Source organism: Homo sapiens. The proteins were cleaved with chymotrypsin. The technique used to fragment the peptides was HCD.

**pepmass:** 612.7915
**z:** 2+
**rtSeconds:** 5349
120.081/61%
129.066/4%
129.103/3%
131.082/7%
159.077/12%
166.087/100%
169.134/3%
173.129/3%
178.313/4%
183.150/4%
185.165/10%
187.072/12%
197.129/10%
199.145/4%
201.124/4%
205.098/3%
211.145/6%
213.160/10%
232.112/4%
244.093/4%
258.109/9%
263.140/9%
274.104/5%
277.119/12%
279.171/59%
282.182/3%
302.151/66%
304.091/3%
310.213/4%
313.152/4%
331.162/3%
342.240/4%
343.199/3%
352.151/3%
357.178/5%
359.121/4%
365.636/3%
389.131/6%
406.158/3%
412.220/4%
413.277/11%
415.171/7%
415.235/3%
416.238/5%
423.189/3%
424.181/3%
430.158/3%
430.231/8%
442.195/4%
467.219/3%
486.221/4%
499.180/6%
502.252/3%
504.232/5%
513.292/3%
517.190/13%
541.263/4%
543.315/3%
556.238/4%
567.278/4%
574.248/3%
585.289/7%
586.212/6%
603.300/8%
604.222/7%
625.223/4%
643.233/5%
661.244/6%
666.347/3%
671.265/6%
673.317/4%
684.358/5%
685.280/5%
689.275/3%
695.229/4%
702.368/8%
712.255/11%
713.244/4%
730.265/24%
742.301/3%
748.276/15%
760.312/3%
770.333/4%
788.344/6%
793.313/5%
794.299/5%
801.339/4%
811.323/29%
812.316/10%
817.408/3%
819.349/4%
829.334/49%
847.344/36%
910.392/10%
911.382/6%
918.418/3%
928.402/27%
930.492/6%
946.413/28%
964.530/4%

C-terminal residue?
Phenylalanine (F)

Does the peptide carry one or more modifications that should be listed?
No, none.

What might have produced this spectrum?
SADDQSGSVVIF
How sure: 0.99

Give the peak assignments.
166.087 y1, 120.081 immonium F, 279.171 y2, 829.334 b9-H2O, 847.344 b9, 946.413 b10, 928.402 b10-H2O, 730.265 b8-H2O, 748.276 b8, 517.190 b5, 187.072 internal AD, 159.077 b2, 185.165 internal VI-CO, 213.160 internal VI, 604.222 b6, 131.082 a2, 389.131 b4, 586.212 b6-H2O, 499.180 b5-H2O, 661.244 b7, 643.233 b7-H2O, 274.104 b3, 359.121 internal DDQ, 819.349 a9, 244.093 internal DQ, 199.145 internal VV, 331.162 internal SGSV, 343.199 internal GSVV, 918.418 a10, 430.158 internal ADDQ